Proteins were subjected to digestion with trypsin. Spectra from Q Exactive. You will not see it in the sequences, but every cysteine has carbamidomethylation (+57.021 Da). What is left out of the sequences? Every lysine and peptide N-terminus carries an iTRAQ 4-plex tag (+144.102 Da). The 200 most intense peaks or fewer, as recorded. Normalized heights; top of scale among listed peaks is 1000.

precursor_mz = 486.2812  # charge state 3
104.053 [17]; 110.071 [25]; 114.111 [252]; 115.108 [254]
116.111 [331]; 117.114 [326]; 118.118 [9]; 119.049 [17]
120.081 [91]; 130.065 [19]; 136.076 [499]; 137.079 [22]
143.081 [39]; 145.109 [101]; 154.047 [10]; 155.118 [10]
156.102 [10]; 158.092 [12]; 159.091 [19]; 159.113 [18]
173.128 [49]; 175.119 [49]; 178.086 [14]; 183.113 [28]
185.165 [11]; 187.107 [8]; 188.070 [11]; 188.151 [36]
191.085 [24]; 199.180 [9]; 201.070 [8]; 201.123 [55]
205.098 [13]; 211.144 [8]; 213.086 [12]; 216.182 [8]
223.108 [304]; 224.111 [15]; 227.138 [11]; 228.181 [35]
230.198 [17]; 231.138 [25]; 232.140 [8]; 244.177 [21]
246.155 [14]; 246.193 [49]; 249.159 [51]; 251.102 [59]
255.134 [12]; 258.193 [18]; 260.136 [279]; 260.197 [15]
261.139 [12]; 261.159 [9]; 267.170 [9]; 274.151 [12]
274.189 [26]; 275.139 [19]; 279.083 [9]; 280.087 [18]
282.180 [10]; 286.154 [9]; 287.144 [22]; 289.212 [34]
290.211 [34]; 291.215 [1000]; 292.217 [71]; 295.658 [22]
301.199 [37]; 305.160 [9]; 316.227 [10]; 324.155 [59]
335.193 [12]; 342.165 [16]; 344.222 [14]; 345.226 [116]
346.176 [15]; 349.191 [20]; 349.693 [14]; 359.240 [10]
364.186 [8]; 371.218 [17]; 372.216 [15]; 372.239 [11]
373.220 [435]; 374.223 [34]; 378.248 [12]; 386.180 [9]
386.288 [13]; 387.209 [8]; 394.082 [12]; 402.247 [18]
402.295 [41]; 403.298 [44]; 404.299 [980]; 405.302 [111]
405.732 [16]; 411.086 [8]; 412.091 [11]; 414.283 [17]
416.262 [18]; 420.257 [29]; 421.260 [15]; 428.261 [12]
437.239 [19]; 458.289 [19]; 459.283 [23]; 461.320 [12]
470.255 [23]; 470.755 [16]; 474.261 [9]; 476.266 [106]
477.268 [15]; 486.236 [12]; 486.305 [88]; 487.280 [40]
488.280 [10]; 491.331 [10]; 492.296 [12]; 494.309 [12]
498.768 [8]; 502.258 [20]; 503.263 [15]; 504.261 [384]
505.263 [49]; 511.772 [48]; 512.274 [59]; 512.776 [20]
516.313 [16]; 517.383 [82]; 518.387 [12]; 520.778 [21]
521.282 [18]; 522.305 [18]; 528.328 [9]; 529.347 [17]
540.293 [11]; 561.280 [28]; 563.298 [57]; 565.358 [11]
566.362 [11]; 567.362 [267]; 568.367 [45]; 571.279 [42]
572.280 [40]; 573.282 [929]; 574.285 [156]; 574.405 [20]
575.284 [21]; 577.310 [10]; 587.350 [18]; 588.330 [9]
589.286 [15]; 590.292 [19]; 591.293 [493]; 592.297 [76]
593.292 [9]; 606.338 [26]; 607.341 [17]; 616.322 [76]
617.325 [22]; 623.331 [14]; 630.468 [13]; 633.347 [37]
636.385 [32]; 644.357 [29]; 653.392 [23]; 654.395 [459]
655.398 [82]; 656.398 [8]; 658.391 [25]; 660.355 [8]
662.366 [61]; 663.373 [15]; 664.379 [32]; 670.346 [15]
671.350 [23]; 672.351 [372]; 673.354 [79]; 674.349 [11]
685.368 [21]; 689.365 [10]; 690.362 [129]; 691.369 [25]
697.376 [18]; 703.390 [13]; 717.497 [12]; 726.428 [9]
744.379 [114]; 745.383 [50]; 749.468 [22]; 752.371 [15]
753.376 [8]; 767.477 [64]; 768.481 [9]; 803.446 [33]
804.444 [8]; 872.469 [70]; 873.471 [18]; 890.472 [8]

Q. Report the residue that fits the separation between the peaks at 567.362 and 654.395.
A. Observed difference: 87.033. Matching residue: serine (S). Residue mass: 87.032.

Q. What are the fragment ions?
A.
- y1 +K, 291.215
- y2 +L, 404.299
- y3 +Y, 567.362
- y4 +S, 654.395
- y5 +L, 767.477
- b1 +D, 260.136
- b2 +I, 373.220
- b3 +M, 504.261
- b4 +S, 591.293
- b5 +V, 690.362
- b6 +L, 803.446
- b7 +S, 890.472
- y1-NH3, 274.189
- y2-H2O, 386.288
- y4-H2O, 636.385
- y5-H2O, 749.468
- b4-H2O, 573.282
- b5-H2O, 672.351
- b7-H2O, 872.469
- a2, 345.226
- a3, 476.266
- a4, 563.298
- a5, 662.366
- internal SV-CO, 159.113
- internal LS-CO, 173.128
- internal LS-H2O, 183.113
- internal SV, 187.107
- internal LS, 201.123
- internal SY-CO, 223.108
- internal SY, 251.102
- internal LSY-H2O, 346.176
- internal LSY, 364.186
- internal LSYL, 477.268
- immonium M, 104.053
- immonium Y, 136.076
- whole tag, 145.109
- tag reporter, 114.111
- tag reporter, 115.108
- tag reporter, 116.111
- tag reporter, 117.114
- tag reporter+i, 118.118
- immonium Y+i, 137.079
- internal SY-CO+i, 224.111
- b1+i, 261.139
- y1+i, 292.217
- b2+i, 374.223
- y2+i, 405.302
- b3+i, 505.263
- y3+i, 568.367
- b4-H2O+i, 574.285
- b4-H2O+2i, 575.284
- b4+i, 592.297
- y4+i, 655.398
- y4+2i, 656.398
- a5+i, 663.373
- b5-H2O+i, 673.354
- b5+i, 691.369
- y5+i, 768.481
- b6+i, 804.444
- b7-H2O+i, 873.471

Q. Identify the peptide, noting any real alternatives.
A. DIMSVLSYLK, secure, 99%

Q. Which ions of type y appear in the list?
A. y1, y2, y3, y4 and y5.

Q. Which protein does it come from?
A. Basal body-orientation factor 1 (Bbof1, Q3V079), residues 83 to 92.